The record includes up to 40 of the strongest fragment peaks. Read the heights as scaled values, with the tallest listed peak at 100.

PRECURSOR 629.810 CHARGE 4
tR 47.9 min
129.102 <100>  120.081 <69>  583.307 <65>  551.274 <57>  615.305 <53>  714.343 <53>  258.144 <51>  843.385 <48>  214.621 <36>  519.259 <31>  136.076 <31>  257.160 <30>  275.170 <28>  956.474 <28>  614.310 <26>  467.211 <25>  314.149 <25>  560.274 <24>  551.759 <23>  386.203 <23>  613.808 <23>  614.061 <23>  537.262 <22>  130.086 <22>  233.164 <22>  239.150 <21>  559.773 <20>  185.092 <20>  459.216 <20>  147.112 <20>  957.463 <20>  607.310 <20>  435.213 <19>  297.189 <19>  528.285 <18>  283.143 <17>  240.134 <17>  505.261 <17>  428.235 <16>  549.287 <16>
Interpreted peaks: 147.112 y1, 275.170 y2, 714.343 y5, 843.385 y6, 956.474 y7, 551.759 y18(4+), 428.235 b3, 214.621 b3(2+), 467.211 b7(2+), 615.305 b10(2+), 129.102 y1-18, 130.086 y1-17, 257.160 y2-18, 258.144 y2-17, 386.203 y3-18, 613.808 prec-64(4+), 185.092 int PS, 297.189 int PAK, 120.081 immonium F, 136.076 immonium Y, 614.061 prec-64(4+) isotope, 614.310 prec-64(4+) 2nd isotope
Best hit: RRDETM(+15.99)QPAKPSFLEYFEQK
Confidence: probable, 90%
Formula: C111H170N30O35S | Calculated mass: 2515.2166 Da | Backbone bonds with an ion: 9 of 19 | From protein: Serine/threonine-protein kinase 4 (STK4, Q13043) | Protein's organism: Homo sapiens

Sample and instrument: The sample material stems from Homo sapiens. Protease used: trypsin. The fragments were produced by HCD.